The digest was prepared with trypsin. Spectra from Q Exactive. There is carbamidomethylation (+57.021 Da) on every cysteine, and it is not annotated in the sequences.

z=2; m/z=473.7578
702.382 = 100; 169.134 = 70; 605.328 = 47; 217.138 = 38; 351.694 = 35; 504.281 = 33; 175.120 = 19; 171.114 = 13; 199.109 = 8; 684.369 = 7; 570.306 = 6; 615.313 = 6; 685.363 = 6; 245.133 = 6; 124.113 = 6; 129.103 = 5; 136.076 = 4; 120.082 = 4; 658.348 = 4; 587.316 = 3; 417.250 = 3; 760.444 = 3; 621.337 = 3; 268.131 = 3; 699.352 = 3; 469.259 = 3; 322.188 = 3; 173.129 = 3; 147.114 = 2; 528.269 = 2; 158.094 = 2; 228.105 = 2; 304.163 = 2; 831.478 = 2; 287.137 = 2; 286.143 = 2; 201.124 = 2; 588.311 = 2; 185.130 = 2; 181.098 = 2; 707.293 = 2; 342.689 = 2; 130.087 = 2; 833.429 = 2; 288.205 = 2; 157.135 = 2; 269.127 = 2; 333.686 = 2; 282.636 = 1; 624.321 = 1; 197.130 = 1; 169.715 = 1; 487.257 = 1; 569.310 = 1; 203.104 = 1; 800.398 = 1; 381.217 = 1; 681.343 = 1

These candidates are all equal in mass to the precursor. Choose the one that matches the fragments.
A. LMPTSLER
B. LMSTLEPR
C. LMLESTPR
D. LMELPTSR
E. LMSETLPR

Answer A: LMPTSLER. Matched ions (b and y): 9 for A, 5 for B, 6 for C, 7 for D and 5 for E.

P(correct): 99%
Matched peaks:
- y1, 175.120
- y2, 304.163
- y3, 417.250
- y4, 504.281
- y5, 605.328
- y6, 702.382
- y6^2, 351.694
- y7, 833.429
- b2, 245.133
- y1-NH3, 158.094
- y2-NH3, 287.137
- y4-NH3, 487.257
- y5-H2O, 587.316
- y6-H2O, 684.369
- y6-H2O^2, 342.689
- a2, 217.138
- PT-CO internal, 171.114
- SL-CO internal, 173.129
- PT-H2O internal, 181.098
- PT internal, 199.109
- SL internal, 201.124
- PTS-H2O internal, 268.131
- PTS internal, 286.143
- PTSLE internal, 528.269